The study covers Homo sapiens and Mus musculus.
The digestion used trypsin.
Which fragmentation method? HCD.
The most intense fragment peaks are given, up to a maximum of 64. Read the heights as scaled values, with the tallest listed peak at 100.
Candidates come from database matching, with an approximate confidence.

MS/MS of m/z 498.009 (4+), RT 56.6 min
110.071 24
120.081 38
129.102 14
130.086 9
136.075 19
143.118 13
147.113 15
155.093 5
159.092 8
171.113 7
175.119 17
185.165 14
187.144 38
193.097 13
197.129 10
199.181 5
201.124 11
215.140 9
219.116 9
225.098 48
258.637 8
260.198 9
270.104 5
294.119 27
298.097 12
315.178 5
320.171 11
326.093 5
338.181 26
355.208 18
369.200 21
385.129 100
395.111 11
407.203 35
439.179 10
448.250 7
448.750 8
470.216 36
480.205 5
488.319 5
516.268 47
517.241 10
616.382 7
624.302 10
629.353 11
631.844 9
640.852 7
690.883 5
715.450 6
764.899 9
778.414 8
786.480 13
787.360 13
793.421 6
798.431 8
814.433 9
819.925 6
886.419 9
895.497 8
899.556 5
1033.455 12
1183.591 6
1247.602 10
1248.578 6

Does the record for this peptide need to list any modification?
Yes. To report: oxidation on M3.

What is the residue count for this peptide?
It contains 17 residues.

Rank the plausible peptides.
1) TLM(ox)VGDRLETDILFGHR, probability 0.99

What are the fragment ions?
immonium H	110.071
immonium F	120.081
y1	175.119
a2	187.144
b2-H2O	197.129
b2	215.140
y4^2	258.637
y5^2	315.178
y3	369.200
y4	516.268
b11^2	624.302
y5	629.353
y13^2	764.899
y14^2	814.433
b11-CH4SO	1183.591
b11	1247.602